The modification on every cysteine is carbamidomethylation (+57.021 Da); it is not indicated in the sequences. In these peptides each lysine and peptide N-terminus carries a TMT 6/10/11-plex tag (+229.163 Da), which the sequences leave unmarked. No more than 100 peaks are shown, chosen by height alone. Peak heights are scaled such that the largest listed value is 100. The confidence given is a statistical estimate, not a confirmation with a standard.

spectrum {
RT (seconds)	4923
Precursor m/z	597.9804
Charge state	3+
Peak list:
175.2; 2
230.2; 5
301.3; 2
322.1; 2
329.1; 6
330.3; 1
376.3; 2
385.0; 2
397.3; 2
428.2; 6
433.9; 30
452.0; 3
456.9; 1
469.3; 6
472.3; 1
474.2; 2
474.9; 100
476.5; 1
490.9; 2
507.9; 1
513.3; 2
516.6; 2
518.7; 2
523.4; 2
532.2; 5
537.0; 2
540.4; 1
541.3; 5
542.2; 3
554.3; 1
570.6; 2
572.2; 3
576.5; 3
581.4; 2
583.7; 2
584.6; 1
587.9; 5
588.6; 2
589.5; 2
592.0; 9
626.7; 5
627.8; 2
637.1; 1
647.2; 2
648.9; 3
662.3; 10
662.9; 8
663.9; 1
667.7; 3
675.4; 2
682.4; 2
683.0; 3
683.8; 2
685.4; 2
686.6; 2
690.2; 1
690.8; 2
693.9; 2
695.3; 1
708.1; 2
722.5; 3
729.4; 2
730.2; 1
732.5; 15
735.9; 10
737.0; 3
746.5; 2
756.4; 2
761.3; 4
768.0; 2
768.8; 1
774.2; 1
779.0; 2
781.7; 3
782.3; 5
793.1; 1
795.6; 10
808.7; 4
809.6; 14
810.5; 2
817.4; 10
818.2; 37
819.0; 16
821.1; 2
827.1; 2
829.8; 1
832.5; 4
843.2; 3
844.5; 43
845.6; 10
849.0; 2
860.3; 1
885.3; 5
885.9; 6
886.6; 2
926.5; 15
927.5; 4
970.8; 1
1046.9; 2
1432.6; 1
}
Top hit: none found

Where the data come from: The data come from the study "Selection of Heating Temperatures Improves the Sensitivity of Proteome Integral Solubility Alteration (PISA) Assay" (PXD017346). The material is from Homo sapiens. The study evaluates how the choice of heating temperatures affects the sensitivity of the proteome integral solubility alteration (PISA) thermal shift assay. Human cell line lysate was treated with a ligand (here 10 mM NAD) or control, heated at selected temperatures (52 and 54 °C), and the soluble fractions were compared by TMT-based quantitative proteomics. Recorded for this sample: material: cell line lysate. Digestion: trypsin. Data were collected with CID fragmentation on Orbitrap Fusion. Fragment masses are of low resolution, good to about 0.5 m/z.